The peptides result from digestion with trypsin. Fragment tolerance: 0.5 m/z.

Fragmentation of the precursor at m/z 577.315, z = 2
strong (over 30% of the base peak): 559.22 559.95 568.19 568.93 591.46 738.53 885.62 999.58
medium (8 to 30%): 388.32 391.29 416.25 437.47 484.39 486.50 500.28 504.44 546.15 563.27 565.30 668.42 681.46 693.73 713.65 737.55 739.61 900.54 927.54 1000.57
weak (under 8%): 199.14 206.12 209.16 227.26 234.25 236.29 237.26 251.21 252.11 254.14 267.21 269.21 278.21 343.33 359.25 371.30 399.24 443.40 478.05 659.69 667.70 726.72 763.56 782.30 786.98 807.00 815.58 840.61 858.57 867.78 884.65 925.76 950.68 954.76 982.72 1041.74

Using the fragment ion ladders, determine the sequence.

The 2+ precursor at m/z 577.315 corresponds to a neutral mass of 1152.615 Da.

Stepping through the y ions from the C-terminus, beginning from water plus a proton (19.018):
y(n) 254.14: +235.12 = a stretch of undetermined residues
y(n) 391.29: +137.15 = H
y(n) 504.44: +113.15 = L/I
y(n) 591.46: +87.02 = S
y(n) 738.53: +147.07 = F
y(n) 885.62: +147.09 = F
y(n) 999.58: +113.96 = N
Going from the last y ion to the whole peptide (MH+): 154.04 = tentatively G + P, order unknown

b ions: N-terminus first, starting mass one proton (1.007):
b(n) 269.21: +268.20 = tentatively H + M, order unknown
b(n) 416.25: +147.04 = F
b(n) 563.27: +147.02 = F
b(n) 763.56: +200.29 = tentatively A + E, or L/I + S, or T + V, order unknown
b(n) 900.54: +136.98 = H
From the last b ion to the whole peptide (MH+ - H2O): 235.07 = a stretch of undetermined residues

Together the steps give [154.04 Da]NFFSLH[235.12 Da], with each open stretch written as its mass. L is written for L/I.

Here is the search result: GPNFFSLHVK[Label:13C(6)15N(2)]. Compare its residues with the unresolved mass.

GP accounts for the 154.04 gap (calc. 154.074).
VK[Label:13C(6)15N(2)] accounts for the 235.12 gap (calc. 235.178).
Calculated mass 1152.617 Da; observed 1152.615 Da.

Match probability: 99%
Ion assignments:
254.14	y2+
391.29	y3+
504.44	y4+
591.46	y5+
738.53	y6+
885.62	y7+
443.40	y7++
999.58	y8+
269.21	b3+
416.25	b4+
563.27	b5+
763.56	b7+
900.54	b8+
236.29	y2-H2O+
251.21	b3-H2O+
252.11	b3-NH3+
399.24	b4-NH3+
388.32	a4+
500.28	y8++ or b9++
568.19	precursor-H2O++
739.61	y6+ iso1
1000.57	y8+ iso1